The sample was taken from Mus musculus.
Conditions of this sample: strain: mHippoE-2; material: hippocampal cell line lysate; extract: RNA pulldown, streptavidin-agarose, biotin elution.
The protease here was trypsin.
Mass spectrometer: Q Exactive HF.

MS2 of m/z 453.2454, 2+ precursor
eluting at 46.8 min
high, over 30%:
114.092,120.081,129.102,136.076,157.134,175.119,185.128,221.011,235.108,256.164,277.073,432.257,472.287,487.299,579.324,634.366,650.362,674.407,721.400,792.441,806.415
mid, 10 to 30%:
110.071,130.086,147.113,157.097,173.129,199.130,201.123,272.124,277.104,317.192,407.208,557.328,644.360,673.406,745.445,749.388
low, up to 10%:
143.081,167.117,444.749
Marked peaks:
175.12	y1
317.19	y3
487.30	y5
634.37	y6
749.39	y7
806.42	y8
157.10	b2
272.12	b3
129.10	a2
120.08	imm(F)
Sequence: VGDFGLAAR
Assignment confidence: 99%
Elemental formula: C40H64N12O12
Calculated mass: 904.4767 Da
Share of listed intensity explained: 29%
Bonds covered: 6 of 8
Observed mass: 904.476 Da
Order not fixed by the main ion series: G5-L6
Another precursor seems to contribute: LAAAFAVSR, 2+, precursor 453.26. Ions: b2 185.13, b3 256.16, y4 432.26, y5 579.32, y6 650.36, y7 721.40, y8 792.44